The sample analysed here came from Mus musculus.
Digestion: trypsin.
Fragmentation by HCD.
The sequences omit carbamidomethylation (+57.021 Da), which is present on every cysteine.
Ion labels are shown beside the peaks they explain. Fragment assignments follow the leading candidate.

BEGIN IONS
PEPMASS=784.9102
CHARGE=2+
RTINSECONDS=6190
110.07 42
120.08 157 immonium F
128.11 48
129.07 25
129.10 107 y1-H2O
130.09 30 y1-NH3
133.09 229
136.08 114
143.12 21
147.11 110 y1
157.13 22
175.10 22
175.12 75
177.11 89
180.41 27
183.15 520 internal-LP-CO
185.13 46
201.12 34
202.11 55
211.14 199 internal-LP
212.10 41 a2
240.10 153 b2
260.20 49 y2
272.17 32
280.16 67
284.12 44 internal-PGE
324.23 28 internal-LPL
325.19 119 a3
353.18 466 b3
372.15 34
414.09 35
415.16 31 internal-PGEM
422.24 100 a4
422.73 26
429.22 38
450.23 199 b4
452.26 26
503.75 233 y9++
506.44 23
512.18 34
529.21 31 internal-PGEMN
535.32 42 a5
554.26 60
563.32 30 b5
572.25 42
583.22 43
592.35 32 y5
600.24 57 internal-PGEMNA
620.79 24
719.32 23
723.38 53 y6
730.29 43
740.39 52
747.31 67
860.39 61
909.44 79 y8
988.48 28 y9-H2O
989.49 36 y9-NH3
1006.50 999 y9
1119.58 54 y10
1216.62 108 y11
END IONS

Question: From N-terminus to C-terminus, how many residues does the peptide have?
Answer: 14 amino acid residues.

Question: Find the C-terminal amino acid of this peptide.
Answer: Lysine, i.e. K.

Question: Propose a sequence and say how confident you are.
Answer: [-17.0265]-QQLPLPGEMNAFLK
Estimated probability: 0.99

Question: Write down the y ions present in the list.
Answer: y1, y2, y5, y6, y8, y9, y10 and y11.